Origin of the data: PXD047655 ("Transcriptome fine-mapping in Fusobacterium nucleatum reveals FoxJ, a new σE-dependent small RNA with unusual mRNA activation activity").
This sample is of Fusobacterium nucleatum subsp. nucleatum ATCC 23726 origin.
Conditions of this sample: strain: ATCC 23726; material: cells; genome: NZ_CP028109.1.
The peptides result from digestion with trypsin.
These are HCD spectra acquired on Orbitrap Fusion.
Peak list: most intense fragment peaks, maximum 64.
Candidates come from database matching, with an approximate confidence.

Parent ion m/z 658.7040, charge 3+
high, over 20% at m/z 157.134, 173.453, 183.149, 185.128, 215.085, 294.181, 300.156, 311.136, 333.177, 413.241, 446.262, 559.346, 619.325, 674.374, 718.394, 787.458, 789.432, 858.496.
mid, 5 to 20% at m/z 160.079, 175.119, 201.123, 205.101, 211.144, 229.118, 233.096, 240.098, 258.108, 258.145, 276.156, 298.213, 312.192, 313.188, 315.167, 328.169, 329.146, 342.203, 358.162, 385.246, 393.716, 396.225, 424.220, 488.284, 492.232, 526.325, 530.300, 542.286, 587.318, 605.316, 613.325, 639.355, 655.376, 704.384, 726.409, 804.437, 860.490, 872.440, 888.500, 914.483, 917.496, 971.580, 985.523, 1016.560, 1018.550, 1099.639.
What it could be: {"MTLPLTFAGAIAIDILGEK": 0.99}
Chemical formula: C91H152N20O26S; Share of listed intensity explained: 58%; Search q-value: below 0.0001
Assigned peaks:
183.15 → internal LP-CO
201.12 → internal ID-CO
205.10 → a2
211.14 → internal LP
215.09 → b2-H2O
229.12 → internal ID
233.10 → b2
258.15 → y2-H2O
276.16 → y2
294.18 → internal TLP-H2O
300.16 → internal AID
312.19 → internal TLP
313.19 → internal AGAI
315.17 → y3-H2O
328.17 → b3-H2O
333.18 → y3
342.20 → internal IDI
413.24 → internal IAID
446.26 → y4
530.30 → internal PLTFA
559.35 → y5
587.32 → internal PLTFAG
639.36 → b6-H2O
674.37 → y6
787.46 → y7
804.44 → b7
858.50 → y8
914.48 → b9-H2O
971.58 → y9
985.52 → b10-H2O
1099.64 → y11
Further peaks fit a co-eluting peptide: AILEDIAILTGGVVISEEK, charge 3, m/z 657.38; its peaks: b2 185.13, b3 298.21, y4 492.23, b5 542.29, y5 605.32, y6 704.38, b7 726.41, y9 917.50, y10 1018.55